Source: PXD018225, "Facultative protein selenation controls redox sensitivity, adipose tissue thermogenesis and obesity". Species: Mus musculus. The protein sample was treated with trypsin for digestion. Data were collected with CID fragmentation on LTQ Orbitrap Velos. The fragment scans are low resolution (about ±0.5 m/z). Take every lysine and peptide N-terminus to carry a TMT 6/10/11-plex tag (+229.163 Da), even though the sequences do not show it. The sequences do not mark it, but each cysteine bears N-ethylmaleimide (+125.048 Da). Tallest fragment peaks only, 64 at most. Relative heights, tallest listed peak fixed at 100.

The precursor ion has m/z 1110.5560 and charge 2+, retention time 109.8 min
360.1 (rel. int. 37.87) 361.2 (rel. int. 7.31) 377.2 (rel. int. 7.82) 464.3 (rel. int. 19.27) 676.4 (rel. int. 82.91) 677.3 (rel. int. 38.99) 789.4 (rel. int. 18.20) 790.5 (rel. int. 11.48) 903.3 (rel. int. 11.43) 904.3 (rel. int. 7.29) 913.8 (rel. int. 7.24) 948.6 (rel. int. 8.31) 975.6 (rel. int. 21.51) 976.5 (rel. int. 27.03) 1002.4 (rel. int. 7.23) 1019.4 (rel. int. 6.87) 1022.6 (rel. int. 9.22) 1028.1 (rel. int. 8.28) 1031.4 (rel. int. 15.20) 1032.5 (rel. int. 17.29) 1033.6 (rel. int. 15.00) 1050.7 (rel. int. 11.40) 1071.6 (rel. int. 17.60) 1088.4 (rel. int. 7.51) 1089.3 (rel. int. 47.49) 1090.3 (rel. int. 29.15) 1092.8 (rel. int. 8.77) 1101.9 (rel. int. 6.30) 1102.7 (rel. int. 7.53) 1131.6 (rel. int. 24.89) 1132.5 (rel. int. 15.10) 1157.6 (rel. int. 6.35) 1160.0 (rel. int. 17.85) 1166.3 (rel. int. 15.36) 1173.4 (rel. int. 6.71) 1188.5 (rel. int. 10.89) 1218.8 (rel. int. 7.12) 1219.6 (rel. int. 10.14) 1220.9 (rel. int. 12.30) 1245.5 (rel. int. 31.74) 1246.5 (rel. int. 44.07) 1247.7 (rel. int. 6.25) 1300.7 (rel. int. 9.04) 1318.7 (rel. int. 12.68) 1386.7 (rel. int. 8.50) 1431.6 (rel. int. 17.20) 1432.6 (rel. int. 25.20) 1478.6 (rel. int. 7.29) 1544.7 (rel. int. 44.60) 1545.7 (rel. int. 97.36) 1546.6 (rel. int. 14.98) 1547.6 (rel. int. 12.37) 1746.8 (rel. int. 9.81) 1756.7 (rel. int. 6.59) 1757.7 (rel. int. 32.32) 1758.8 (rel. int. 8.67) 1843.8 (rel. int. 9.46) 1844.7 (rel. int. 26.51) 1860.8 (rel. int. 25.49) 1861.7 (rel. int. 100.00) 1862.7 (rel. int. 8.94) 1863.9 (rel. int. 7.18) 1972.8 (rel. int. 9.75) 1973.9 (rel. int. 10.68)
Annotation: 360.1 -> y(3)+ +GQR | 903.3 -> y(7)+ | 1002.4 -> y(8)+ +V | 1089.3 -> y(9)+ +S | 1188.5 -> y(10)+ +V | 1245.5 -> y(11)+ +G | 1431.6 -> y(12)+ +W | 1544.7 -> y(13)+ +L | 1756.7 -> y(15)+ +PD | 1843.8 -> y(16)+ +S | 377.2 -> b(1)+ +F | 464.3 -> b(2)+ +S | 676.4 -> b(4)+ +PD | 789.4 -> b(5)+ +L | 975.6 -> b(6)+ +W | 1032.5 -> b(7)+ +G | 1131.6 -> b(8)+ +V | 1218.8 -> b(9)+ +S | 1545.7 -> b(11)+ +VC | 1860.8 -> b(14)+ +TVD | 1071.6 -> y(9)-H2O+ | 361.2 -> y(3)+ isotope | 677.3 -> b(4)+ isotope | 790.5 -> b(5)+ isotope | 904.3 -> y(7)+ isotope | 1090.3 -> y(9)+ isotope | 1132.5 -> b(8)+ isotope | 1546.6 -> b(11)+ isotope
Assignment: FSPDLWGVSVCTVDGQR
Conf.: 99%
PTMs: only the fixed ones
Formula: C96[13C]4H151N24[15N]O30S
Monoisotopic mass: 2219.0884 Da
Error: +4.1 ppm
Bonds covered: 11 of 16
Measured neutral mass: 2219.097 Da
Residues the ladder does not order: P3-D4, T12-D14, G15-R17